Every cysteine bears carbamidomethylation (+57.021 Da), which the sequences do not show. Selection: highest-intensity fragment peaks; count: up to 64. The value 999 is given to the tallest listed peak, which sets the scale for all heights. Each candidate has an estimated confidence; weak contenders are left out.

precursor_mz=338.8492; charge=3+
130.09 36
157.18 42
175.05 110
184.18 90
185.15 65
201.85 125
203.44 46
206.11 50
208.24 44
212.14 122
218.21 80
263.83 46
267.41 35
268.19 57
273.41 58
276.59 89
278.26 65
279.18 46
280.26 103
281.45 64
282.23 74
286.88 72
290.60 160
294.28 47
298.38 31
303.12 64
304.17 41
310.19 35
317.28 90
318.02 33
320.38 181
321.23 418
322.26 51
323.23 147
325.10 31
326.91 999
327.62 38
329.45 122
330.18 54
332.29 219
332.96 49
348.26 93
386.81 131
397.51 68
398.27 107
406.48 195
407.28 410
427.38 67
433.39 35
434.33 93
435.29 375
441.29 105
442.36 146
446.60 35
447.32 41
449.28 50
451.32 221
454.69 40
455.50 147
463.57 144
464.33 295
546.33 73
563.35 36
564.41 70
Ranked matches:
1. SNK[+8.0142]LESYR[+10.0083]	very strong
Modified residues: a heavy SILAC label on K3 and a heavy SILAC label on R8; Precursor mass error: -0.3 ppm; Matched intensity: 29%; Protein: DAHP synthetase-chorismate mutase (NWMN_1630, A0A0H3K927); Protein positions: 2-9; Organism: Staphylococcus aureus; Precursor neutral mass: 1013.526 Da; Residues the ladder does not order: K3-L4, Y7-R8
Ions assigned: 348.26 -> y(2), 435.29 -> y(3), 564.41 -> y(4), 407.28 -> y(6)^2, 464.33 -> y(7)^2, 451.32 -> b(4), 290.60 -> b(5)^2, 184.18 -> b(2)-H2O, 321.23 -> b(3)-NH3

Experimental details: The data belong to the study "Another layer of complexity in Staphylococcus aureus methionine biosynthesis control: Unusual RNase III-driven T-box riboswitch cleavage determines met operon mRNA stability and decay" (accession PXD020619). Organism of origin: Staphylococcus aureus subsp. aureus str. Newman. Digested with trypsin. For these spectra the fragmentation method was CID. Fragment tolerance: 0.5 m/z.